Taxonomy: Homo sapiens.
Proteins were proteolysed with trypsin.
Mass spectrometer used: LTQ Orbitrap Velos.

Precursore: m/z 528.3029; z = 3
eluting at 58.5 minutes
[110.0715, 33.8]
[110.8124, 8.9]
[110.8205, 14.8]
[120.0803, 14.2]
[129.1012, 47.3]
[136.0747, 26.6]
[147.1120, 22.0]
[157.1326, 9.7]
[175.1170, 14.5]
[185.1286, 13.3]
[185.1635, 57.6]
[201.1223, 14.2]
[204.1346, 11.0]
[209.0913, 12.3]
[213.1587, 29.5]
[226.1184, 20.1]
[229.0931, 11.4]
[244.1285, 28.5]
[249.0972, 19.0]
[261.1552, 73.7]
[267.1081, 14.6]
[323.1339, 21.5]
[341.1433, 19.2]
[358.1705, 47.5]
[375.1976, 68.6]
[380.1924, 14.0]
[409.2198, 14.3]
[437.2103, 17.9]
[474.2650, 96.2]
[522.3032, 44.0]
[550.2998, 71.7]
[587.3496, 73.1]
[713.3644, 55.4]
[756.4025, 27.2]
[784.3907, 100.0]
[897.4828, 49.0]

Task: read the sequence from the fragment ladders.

With m/z 528.3029 and charge 3+, the precursor has a neutral mass of 1581.887 Da.

y ladder, starting at 19.018 for water plus a proton, read from the C-terminus:
y1 147.1120: +128.0942 = K
y2 261.1552: +114.0432 = N
y3 375.1976: +114.0424 = N
y4 474.2650: +99.0674 = V
y5 587.3496: +113.0846 = L/I
What remains between the final y ion and the whole peptide (MH+)? 995.54 = an unresolved gap

Series: b; read from: N-terminus; start: a proton (1.007):
b(n) 437.2103: +436.2030 = an unresolved gap
b(n) 550.2998: +113.0895 = L/I
b(n) 713.3644: +163.0646 = Y
b(n) 784.3907: +71.0263 = A
b(n) 897.4828: +113.0921 = L/I

Between the cleavages of b 897.4828 and y 587.3496, by the precursor mass: 99.07 = V

What the steps support is [436.2030]LYALVLVNNK; they leave the rest open. Mass does not tell L from I, so L stands for either.

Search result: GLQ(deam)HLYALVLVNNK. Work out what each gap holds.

436.2030 = GLQ(deam)H (calculated 436.207)
Calculated mass 1581.888 Da; observed 1581.887 Da.

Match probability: 90%
Peak annotations:
- 110.0715: immonium H
- 129.1012: y1-18
- 136.0747: immonium Y
- 147.1120: y1
- 157.1326: internal AL-28
- 185.1286: internal AL
- 185.1635: internal LV-28
- 213.1587: internal LV
- 229.0931: internal NN
- 244.1285: y2-17
- 261.1552: y2
- 267.1081: internal Q(deam)H
- 358.1705: y3-17
- 375.1976: y3
- 380.1924: internal LQ(deam)H
- 409.2198: a4
- 437.2103: b4
- 474.2650: y4
- 522.3032: p-18^3+
- 550.2998: b5
- 587.3496: y5
- 713.3644: b6
- 756.4025: a7
- 784.3907: b7
- 897.4828: b8